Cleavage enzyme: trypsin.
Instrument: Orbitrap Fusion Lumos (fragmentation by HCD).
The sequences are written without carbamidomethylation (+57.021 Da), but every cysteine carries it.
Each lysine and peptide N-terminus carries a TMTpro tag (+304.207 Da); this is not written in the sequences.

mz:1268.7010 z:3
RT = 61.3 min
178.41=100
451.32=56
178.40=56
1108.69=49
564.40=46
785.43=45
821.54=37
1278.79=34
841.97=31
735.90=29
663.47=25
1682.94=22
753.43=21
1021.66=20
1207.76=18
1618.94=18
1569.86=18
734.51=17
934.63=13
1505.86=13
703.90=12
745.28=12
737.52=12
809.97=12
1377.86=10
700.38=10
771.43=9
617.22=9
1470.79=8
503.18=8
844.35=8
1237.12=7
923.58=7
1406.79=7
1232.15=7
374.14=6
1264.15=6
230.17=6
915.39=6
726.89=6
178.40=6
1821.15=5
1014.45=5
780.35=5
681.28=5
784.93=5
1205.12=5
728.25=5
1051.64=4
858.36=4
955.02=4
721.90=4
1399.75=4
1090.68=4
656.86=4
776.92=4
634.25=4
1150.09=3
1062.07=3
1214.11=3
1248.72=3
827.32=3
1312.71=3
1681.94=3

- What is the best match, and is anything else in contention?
  KGEQM[Oxidation]NSAVLPEM[Oxidation]ENQVAVSSLSAVIK (99%)

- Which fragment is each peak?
  374.14  int(PEM[Oxidation])
451.32  y1
503.18  int(PEM[Oxidation]E)
564.40  y2
617.22  int(PEM[Oxidation]EN)
656.86  b6^2
663.47  y3
700.38  b7^2
726.89  b8-18^2
734.51  y4
735.90  b8^2
737.52  b1
745.28  int(PEM[Oxidation]ENQ)
776.92  b9-17^2
785.43  b9^2
821.54  y5
841.97  b10^2
923.58  b3
934.63  y6
955.02  b12^2
1021.66  y7
1051.64  b4
1090.68  y8-18
1108.69  y8
1150.09  b15^2
1207.76  y9
1214.11  b16^2
1248.72  b6-64
1278.79  y10
1312.71  b6
1377.86  y11
1399.75  b7
1406.79  b8-64
1470.79  b8
1505.86  b9-64
1569.86  b9
1618.94  b10-64
1682.94  b10